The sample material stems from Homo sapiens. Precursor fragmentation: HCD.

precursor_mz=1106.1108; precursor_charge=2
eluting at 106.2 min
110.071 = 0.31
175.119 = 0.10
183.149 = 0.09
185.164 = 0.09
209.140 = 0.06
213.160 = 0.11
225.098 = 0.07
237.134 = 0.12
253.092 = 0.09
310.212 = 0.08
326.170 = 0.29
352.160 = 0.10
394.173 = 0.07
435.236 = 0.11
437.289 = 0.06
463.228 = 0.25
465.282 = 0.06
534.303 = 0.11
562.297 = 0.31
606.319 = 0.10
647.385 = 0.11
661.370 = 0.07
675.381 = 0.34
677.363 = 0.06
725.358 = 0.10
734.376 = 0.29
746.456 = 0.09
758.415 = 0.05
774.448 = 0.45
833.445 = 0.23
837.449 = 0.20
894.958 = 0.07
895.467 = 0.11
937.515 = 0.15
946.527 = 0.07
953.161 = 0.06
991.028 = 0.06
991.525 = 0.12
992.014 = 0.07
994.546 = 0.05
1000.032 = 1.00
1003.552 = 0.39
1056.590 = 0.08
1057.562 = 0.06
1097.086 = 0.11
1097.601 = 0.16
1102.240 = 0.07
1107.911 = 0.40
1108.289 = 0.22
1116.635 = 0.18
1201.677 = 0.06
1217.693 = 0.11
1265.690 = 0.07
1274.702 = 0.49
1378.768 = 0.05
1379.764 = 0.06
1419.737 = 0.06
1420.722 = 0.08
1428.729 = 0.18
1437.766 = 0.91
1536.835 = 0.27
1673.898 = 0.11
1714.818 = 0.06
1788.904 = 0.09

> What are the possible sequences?
VLPIDHVYGTLGIVGATTTQR (prob. 99%)

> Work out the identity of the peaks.
175.12 = y(1); 606.32 = y(5); 677.36 = y(6); 734.38 = y(7); 833.45 = y(8); 946.53 = y(9); 1003.55 = y(10); 1116.64 = y(11); 1217.69 = y(12); 1274.70 = y(13); 1437.77 = y(14); 1536.84 = y(15); 1673.90 = y(16); 837.45 = y(16)^2+; 1788.90 = y(17); 894.96 = y(17)^2+; 1000.03 = y(19)^2+; 213.16 = b(2); 310.21 = b(3); 675.38 = b(6); 774.45 = b(7); 937.52 = b(8); 1265.69 = b(12); 1378.77 = b(13); 991.03 = y(19)-H2O^2+; 991.53 = y(19)-NH3^2+; 185.16 = a(2); 647.39 = a(6); 746.46 = a(7); 1097.60 = prec-NH3^2+; 209.14 = HV-CO internal; 225.10 = DH-CO internal; 237.13 = HV internal; 253.09 = DH internal; 326.17 = PID internal; 352.16 = DHV internal; 463.23 = PIDH internal; 562.30 = PIDHV internal; 725.36 = PIDHVY internal; 110.07 = imm. H; 895.47 = y(17)^2+ 13C; 1379.76 = b(13) 13C